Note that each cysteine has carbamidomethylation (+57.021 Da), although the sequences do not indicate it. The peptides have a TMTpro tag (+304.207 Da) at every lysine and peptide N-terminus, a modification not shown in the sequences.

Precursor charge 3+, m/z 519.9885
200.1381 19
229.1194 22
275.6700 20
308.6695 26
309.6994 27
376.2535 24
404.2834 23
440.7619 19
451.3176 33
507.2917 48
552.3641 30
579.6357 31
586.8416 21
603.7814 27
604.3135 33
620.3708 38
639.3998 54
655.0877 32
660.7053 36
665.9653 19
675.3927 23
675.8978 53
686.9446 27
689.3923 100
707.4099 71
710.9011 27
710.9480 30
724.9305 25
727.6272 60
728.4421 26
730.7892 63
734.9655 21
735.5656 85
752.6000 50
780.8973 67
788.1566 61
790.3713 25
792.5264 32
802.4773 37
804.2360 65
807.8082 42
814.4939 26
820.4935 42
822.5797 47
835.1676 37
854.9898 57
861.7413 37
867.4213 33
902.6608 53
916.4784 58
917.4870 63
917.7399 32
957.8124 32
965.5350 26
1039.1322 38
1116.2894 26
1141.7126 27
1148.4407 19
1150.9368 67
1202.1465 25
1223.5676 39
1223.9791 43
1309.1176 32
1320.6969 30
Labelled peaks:
m/z 451.32: y1 +K
m/z 552.36: y2 +T
m/z 639.40: y3 +S
m/z 376.25: b1 +A
m/z 507.29: b2 +M
m/z 620.37: b3 +L
m/z 707.41: b4 +S
m/z 820.49: b5 +L
m/z 689.39: b4-H2O
m/z 802.48: b5-H2O
Proposed sequence: AMLSLVSTK
Confidence in the match: 0.99
PTMs: only the fixed ones
Calculated mass: 1556.9457 Da
Precursor mass error: -1.3 ppm
Intensity explained: 19%
Bonds covered: 8 of 8
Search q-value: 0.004
Source protein: Receptor-type tyrosine-protein phosphatase gamma (PTPRG, P23470)
Taxon: Homo sapiens

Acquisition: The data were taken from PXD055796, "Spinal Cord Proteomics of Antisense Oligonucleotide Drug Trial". The sample is from Homo sapiens. Experimental condition: run type: fraction series; material: spinal cord tissue; extract: high-pH reversed-phase peptide fraction; fraction: 43. The digestion used trypsin. Fragmentation: HCD; instrument: Orbitrap Astral.